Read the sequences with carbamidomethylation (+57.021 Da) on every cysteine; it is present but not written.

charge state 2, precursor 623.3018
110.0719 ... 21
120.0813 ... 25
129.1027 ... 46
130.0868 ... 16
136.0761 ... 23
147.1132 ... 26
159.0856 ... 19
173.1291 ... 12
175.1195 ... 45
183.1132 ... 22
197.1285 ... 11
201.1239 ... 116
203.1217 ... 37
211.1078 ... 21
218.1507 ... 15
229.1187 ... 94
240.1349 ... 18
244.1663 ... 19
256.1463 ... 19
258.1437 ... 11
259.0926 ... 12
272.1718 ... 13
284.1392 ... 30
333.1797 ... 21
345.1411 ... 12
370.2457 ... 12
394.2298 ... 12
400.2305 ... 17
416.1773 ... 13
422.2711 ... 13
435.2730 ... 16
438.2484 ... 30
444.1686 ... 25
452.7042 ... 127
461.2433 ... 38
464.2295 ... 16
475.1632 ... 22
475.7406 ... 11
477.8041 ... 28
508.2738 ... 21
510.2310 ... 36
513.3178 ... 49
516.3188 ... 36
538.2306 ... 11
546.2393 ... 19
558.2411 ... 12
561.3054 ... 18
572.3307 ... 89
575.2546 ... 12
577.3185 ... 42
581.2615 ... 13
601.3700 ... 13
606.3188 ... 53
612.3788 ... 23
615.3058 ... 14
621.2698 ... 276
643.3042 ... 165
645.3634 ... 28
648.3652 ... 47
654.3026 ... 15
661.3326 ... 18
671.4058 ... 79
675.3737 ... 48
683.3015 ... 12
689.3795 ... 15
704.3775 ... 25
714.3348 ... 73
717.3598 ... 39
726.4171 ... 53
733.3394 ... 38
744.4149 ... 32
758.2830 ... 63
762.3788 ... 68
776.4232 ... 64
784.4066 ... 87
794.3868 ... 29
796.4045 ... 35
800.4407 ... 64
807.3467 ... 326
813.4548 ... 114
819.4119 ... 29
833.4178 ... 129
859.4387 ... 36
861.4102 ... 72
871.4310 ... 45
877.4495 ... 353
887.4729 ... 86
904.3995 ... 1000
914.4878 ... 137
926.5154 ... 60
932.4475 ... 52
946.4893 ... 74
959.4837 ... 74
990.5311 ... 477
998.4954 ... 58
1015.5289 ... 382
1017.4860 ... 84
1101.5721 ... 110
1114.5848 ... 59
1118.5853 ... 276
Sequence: EVIPWCQGEK, firm
Chemical formula: C55H84N14O17S
Calculated mass: 1244.5860 Da
Precursor mass error: +2.5 ppm
Share of listed intensity explained: 32%
Source protein: PCI domain-containing protein (BN1205_068740, B9PN16)
Location: 151-160
Taxon: Toxoplasma gondii
Measured neutral mass: 1244.589 Da
Order not fixed by the main ion series: E1-V2, C6-Q7, G8-E9
Fragment annotation:
m/z 129.10: y1-18
m/z 130.09: y1-17
m/z 147.11: y1
m/z 201.12: a2
m/z 211.11: b2-18
m/z 229.12: b2
m/z 258.14: y2-18
m/z 333.18: y3
m/z 444.17: PWC internal
m/z 452.70: y7^2
m/z 475.16: CQGE internal
m/z 621.27: y5
m/z 807.35: y6
m/z 904.40: y7
m/z 1017.49: y8

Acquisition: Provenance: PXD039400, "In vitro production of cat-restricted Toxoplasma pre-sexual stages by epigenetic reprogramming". Species in the dataset: Homo sapiens and Toxoplasma gondii RH. Digest: trypsin. Instrument of acquisition: Q Exactive HF.